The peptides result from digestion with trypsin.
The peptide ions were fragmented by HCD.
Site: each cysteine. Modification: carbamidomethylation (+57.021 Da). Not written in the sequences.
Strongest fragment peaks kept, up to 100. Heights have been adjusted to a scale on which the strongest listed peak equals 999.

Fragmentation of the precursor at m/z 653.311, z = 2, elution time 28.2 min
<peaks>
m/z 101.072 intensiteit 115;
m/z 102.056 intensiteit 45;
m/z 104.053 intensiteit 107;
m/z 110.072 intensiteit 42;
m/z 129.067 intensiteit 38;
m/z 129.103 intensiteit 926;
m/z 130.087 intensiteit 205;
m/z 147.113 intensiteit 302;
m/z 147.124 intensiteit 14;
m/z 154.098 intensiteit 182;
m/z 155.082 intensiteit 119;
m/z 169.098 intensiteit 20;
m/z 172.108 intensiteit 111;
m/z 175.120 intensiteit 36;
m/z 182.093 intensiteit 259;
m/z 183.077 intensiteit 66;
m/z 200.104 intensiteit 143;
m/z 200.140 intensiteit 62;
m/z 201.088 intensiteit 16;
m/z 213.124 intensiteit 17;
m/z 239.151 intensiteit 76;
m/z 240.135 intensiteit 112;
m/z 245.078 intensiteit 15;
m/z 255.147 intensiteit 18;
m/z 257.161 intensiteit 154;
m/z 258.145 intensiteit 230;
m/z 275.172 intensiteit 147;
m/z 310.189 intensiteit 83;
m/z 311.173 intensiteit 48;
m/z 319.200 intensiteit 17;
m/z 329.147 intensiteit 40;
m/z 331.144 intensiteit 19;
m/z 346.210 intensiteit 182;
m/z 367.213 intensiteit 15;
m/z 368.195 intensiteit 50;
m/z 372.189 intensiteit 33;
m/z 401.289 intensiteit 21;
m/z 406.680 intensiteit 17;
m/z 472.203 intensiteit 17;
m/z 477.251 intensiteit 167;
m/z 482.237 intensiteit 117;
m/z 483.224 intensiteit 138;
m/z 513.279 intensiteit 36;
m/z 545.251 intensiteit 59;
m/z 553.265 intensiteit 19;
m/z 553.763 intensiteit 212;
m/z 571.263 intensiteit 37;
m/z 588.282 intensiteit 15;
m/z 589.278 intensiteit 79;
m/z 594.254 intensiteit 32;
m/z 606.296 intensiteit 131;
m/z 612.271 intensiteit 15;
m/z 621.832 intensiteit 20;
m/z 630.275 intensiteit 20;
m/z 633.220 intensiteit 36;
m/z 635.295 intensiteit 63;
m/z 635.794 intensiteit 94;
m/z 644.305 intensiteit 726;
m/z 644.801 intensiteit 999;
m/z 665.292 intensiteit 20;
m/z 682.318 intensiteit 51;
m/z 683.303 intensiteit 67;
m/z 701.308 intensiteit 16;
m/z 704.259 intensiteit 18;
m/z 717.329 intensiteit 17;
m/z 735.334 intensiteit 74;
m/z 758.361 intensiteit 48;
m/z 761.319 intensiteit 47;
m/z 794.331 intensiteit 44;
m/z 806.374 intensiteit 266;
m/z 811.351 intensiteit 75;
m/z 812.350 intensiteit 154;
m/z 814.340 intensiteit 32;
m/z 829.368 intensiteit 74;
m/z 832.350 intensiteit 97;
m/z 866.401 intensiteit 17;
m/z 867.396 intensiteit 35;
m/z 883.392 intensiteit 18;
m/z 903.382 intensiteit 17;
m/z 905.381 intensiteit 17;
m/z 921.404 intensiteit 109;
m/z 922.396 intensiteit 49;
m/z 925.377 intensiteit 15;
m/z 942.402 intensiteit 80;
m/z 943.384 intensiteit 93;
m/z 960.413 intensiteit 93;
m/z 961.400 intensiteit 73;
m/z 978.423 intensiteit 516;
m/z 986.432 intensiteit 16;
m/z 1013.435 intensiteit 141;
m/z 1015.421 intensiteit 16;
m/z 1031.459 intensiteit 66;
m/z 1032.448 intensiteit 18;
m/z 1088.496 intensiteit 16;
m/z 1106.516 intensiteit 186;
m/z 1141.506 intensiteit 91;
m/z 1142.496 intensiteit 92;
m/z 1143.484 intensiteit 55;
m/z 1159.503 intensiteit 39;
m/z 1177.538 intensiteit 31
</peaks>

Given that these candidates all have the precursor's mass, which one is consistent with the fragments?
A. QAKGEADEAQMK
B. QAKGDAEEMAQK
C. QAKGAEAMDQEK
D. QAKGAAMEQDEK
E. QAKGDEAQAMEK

Answer: B
Matched b and y ions by option: 12 for A, 17 for B, 9 for C, 9 for D and 11 for E.

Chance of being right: 0.99
Fragment annotation: y1 147.113, y2 275.172, y3 346.210, y4 477.251, y5 606.296, y6 735.334, y7 806.374, y8 921.404, y9 978.423, y10 1106.516, y10++ 553.763, y11++ 589.278, b2 200.104, b8 829.368, b9 960.413, b10 1031.459, b11 1159.503, y1-H2O 129.103, y1-NH3 130.087, y2-H2O 257.161, y2-NH3 258.145, y5-H2O 588.282, y6-H2O 717.329, y8-H2O 903.382, y9-NH3 961.400, y10-H2O 1088.496, y10-NH3++ 545.251, b2-H2O 182.093, b2-NH3 183.077, b3-H2O 310.189, b3-NH3 311.173, b4-H2O 367.213, b4-NH3 368.195, b5-H2O 482.237, b5-NH3 483.224, b7-H2O 682.318, b7-NH3 683.303, b8-H2O 811.351, b8-NH3 812.350, b8-NH3++ 406.680, b9-H2O 942.402, b9-NH3 943.384, b10-H2O 1013.435, b11-H2O 1141.506, a1 101.072, a2 172.108, prec-H2O++ 644.305, prec-NH3++ 644.801, internal AK 200.140, internal AE 201.088, internal MAQ 331.144, internal AKGD 372.189, immonium E 102.056, immonium M 104.053